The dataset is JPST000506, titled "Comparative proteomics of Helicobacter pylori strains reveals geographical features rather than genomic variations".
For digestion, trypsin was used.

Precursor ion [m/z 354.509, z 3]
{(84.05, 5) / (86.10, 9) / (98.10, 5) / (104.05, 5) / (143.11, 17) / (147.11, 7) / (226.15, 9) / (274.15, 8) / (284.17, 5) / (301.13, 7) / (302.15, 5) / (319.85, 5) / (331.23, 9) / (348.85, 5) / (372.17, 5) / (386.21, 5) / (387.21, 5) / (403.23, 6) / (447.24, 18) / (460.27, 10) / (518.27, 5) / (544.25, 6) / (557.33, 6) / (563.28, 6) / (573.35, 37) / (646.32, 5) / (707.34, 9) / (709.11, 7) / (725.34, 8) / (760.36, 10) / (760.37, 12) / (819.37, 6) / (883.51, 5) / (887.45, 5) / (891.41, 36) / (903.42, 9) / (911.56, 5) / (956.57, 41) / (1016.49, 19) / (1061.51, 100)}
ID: (+57.02)-IMNQAYHK
Chance of being right: 0.80
Measured neutral mass: 1060.505 Da
Fragment matches: 1061.51 is parent, 891.41 is y7, 447.24 is y3, 760.37 is y6, 86.10 is immonium L/I, 274.15 is a2, 147.11 is y1, 544.25 is b4, 646.32 is y5, 104.05 is immonium M, 372.17 is y6-NH3^2+, 284.17 is y2, 302.15 is b2, 518.27 is y4